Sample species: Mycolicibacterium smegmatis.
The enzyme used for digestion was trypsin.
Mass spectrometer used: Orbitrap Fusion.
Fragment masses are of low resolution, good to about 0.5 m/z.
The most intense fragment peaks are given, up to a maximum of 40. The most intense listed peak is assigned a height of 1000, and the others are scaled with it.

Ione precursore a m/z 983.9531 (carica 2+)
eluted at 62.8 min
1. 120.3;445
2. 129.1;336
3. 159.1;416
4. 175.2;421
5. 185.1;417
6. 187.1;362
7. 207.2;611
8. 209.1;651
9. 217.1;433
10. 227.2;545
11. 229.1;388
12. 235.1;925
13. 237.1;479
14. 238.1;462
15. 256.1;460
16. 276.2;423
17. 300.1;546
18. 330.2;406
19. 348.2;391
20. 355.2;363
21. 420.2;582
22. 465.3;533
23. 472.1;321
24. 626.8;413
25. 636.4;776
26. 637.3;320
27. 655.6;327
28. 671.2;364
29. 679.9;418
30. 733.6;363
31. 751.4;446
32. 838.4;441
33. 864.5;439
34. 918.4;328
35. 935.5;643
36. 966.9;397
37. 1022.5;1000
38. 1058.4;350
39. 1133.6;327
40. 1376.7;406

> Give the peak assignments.
175.2 -> y1, 207.2 -> a2, 217.1 -> b2-18, 235.1 -> b2, 330.2 -> b3-18, 348.2 -> b3, 420.2 -> y4, 636.4 -> y6, 637.3 -> y6 13C, 751.4 -> y7, 864.5 -> y8, 935.5 -> y9, 1022.5 -> y10, 1376.7 -> y13

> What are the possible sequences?
FSLDAGPEQSAIDSESSAR (99%)

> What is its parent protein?
RNA polymerase sigma-70 factor (MSMEG_1599, A0QSU0), residues 111 to 129.

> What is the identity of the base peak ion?
For m/z 1022.5, the assignment is y10: the last 10 residues (SAIDSESSAR), charge 1+.

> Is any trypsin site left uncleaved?
None present.